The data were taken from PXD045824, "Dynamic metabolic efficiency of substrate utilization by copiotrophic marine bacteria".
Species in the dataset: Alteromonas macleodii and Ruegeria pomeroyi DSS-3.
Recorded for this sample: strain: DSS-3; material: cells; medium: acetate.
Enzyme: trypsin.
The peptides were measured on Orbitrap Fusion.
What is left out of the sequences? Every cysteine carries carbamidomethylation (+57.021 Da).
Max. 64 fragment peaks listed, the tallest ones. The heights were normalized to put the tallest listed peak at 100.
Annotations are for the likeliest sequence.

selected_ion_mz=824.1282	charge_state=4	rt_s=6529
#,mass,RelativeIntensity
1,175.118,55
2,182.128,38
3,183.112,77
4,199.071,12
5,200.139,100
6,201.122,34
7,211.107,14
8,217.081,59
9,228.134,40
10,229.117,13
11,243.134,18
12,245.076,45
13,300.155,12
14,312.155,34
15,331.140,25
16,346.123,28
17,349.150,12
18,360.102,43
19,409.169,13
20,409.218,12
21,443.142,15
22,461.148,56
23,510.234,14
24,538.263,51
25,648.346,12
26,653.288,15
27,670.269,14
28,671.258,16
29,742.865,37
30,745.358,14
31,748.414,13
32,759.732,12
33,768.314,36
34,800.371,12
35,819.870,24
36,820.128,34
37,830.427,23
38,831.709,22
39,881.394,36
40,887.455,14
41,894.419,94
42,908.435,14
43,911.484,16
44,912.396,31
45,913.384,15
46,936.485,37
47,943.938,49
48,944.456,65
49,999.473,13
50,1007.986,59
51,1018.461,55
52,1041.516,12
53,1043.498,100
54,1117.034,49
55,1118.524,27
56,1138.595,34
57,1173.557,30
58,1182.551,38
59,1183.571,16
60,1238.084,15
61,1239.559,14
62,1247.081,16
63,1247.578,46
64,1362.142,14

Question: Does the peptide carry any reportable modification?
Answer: None to report.

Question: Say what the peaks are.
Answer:
| m/z | ion |
|---|---|
| 175.118 | y1 |
| 183.112 | int VT-H2O |
| 199.071 | int TD-H2O |
| 200.139 | a2 |
| 201.122 | int VT |
| 211.107 | b2-NH3 |
| 217.081 | int TD |
| 228.134 | b2 |
| 229.117 | int DI |
| 243.134 | int IE |
| 245.076 | int DE |
| 312.155 | b3-NH3 |
| 346.123 | int TDE |
| 360.102 | int DED |
| 409.218 | y3 |
| 461.148 | int TDED |
| 538.263 | y4 |
| 653.288 | y5 |
| 670.269 | b6-H2O |
| 671.258 | b6-NH3 |
| 742.865 | y12^2+ |
| 768.314 | y6 |
| 800.371 | y13^2+ |
| 819.870 | prec-NH3^4+ |
| 820.128 | prec-NH3^4+ isotope |
| 831.709 | y21^3+ |
| 881.394 | y7 |
| 894.419 | y15^2+ |
| 912.396 | b8-H2O |
| 913.384 | b8-NH3 |
| 943.938 | y16^2+ |
| 999.473 | y17-NH3^2+ |
| 1007.986 | y17^2+ |
| 1018.461 | y8 |
| 1043.498 | y18^2+ |
| 1117.034 | y19^2+ |
| 1173.557 | y20-H2O^2+ |
| 1182.551 | y20^2+ |
| 1238.084 | y21-H2O^2+ |
| 1247.081 | y21^2+ |
| 1247.578 | y21^2+ isotope |

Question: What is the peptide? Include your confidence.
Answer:
  QVTDEDIEMFAQVSTDRNPVHLDDEYAR [99%]

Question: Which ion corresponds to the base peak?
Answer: The signal at m/z 200.139 is annotated a2: the first 2 residues (QV), charge 1+, minus CO.

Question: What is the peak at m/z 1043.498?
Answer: m/z: 1043.498 | Ion: y18^2+ | Description: the last 18 residues (AQVSTDRNPVHLDDEYAR), charge 2+

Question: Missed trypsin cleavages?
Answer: No cut occurred after R17, so the count is 1.